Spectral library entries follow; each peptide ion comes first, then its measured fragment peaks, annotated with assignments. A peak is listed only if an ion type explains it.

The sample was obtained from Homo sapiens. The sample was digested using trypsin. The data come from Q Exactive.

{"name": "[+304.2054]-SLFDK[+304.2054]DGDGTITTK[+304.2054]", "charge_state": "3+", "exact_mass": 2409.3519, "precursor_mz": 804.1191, "mz": [451.3151, 767.4186, 392.2415, 653.4106, 305.2086, 657.8768, 924.5652, 552.3625, 505.3253, 743.8997, 1096.5946, 652.3946, 477.3301, 487.3146, 822.4744, 772.4174, 624.4010, 600.3726, 364.2499, 749.4066, 813.9395], "relInt": [100, 73, 71, 63, 54, 43, 42, 41, 37, 34, 32, 29, 23, 20, 15, 12, 10, 10, 9, 9, 9], "ann": ["y1", "b4", "b1", "y3", "intact tag", "b6^2", "y6", "y2", "b2", "b8^2", "y8", "b3", "a2", "b2-H2O", "y10^2", "b9^2", "a3", "b5^2", "a1", "b4-H2O", "b10-H2O^2"]}
Confidence: confident, 99%